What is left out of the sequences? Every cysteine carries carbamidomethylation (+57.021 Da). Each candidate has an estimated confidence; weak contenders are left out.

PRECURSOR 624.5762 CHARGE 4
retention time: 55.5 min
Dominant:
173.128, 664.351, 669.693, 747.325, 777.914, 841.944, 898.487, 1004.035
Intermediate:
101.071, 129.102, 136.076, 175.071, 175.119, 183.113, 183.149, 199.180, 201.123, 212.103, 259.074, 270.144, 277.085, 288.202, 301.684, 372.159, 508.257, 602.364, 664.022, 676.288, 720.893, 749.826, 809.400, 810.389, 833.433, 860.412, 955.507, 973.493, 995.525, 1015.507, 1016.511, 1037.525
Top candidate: LSSSNPNLQNIPIRDEDGKEIR
Assignment confidence: 0.99
Molecular formula: C104H175N33O38; Monoisotopic mass: 2494.2776 Da; Share of listed intensity explained: 69%; Bond coverage: 11 of 21; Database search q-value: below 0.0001; Source protein: DNA polymerase I (polA, A0A6N2WWK5); Species: Bacteroides intestinalis; Observed mass: 2494.276 Da; Residues whose order the peaks leave open: L1-S2, S3-N5, P12-D17, G18-E20
Fragment assignments: 101.071 Imm-Q, 173.128 a2, 175.071 int. SS, 175.119 y1, 183.113 b2-H2O, 201.123 b2, 212.103 int. NP, 270.144 b3-H2O, 288.202 y2, 301.684 y5++, 602.364 y5, 664.351 y11++, 669.693 y17+++, 720.893 y12++, 777.914 y13++, 833.433 y14-NH3++, 841.944 y14++, 898.487 y15++, 955.507 y16++, 995.525 y17-NH3++, 1004.035 y17++
Looks chimeric with: EM[+15.9949]ILAEDAEGR, charge 2, m/z 625.29; its peaks: 277.085 b2, 676.288 y6, 747.325 y7, 860.412 y8, 973.493 y9

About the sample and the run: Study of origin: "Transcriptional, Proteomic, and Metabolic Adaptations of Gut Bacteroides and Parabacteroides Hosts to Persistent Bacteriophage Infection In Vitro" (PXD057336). The peptides result from digestion with trypsin. Data were collected with HCD fragmentation on Orbitrap Exploris 480.